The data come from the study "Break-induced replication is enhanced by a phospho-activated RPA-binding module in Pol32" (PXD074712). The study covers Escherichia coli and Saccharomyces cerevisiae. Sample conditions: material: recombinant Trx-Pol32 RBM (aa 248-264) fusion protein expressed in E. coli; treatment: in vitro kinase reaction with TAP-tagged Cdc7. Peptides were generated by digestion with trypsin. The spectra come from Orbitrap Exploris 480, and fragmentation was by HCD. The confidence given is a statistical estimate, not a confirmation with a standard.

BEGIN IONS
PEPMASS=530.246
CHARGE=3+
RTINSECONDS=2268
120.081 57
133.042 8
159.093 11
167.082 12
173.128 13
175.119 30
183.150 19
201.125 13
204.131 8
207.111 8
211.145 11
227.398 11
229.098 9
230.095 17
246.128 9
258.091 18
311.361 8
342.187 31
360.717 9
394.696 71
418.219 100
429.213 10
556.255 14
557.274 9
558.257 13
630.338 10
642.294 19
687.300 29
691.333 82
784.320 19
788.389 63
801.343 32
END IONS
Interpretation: MPISEENPC(+57.02)LGWR, probability 98%
Calculated mass: 1587.7174 Da
Cleavages seen: 9 of 12
Organism: Escherichia coli
Measured neutral mass: 1587.716 Da
Fragment ions: 133.042 immonium C(cam), 159.093 immonium W, 173.128 int. IS-28, 175.119 y1, 183.150 int. PI-28, 201.125 int. IS, 211.145 int. PI, 229.098 b2, 230.095 int. PC(+57.02)-28, 258.091 int. PC(+57.02), 342.187 b3, 394.696 y6^2, 418.219 y3, 429.213 b4, 558.257 b5, 687.300 b6, 691.333 y5, 784.320 b7-17, 788.389 y6, 801.343 b7